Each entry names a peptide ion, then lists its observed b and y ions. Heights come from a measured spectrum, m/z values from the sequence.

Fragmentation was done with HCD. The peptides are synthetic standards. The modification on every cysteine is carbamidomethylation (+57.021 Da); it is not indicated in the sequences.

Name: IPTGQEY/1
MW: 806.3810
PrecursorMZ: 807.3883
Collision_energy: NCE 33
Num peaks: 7
182.08 80 y1
311.12 7 y2
369.21 100 b4
439.18 32 y3
496.20 5 y4
497.27 56 b5
626.31 39 b6

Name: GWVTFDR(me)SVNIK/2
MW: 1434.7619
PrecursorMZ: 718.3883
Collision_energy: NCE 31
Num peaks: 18
147.11 39 y1
244.11 100 b2
260.20 17 y2
343.18 17 b3
374.24 7 y3
444.22 5 b4
531.77 4 b9(2+)
547.30 17 y9(2+)
596.84 28 y10(2+)
645.34 4 b11(2+)
730.46 15 y6
845.48 5 y7
992.55 21 y8
1062.54 23 b9
1093.60 69 y9
1176.58 47 b10
1192.67 31 y10
1289.66 28 b11

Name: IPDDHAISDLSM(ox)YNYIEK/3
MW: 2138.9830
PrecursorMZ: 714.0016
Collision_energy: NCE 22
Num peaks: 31
147.11 17 y1
276.16 33 y2
381.69 17 b7(2+)
389.24 17 y3
482.72 100 b9(2+)
488.73 25 y7(2+)
532.24 92 y8(2+)
539.26 42 b10(2+)
552.30 17 y4
582.78 33 b11(2+)
588.78 25 y9(2+)
649.29 25 b6
656.30 42 b12(2+)
666.35 50 y5
689.81 17 y11(2+)
737.83 17 b13(2+)
762.38 25 b7
794.85 17 b14(2+)
829.41 100 y6
876.38 25 b15(2+)
932.92 8 b16(2+)
964.44 67 b9
965.43 42 y16(2+)
976.44 58 y7
997.45 17 b17(2+)
1013.96 75 y17(2+)
1063.48 83 y8
1077.52 42 b10
1164.55 8 b11
1176.56 8 y9
1378.62 8 y11

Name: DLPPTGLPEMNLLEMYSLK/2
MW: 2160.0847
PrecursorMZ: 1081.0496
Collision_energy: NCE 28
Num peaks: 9
229.12 1 b2
326.17 1 b3
347.23 1 y3
581.29 2 b6
641.33 1 y5
694.38 7 b7
918.47 2 y16(2+)
966.99 100 y17(2+)
1467.72 4 y12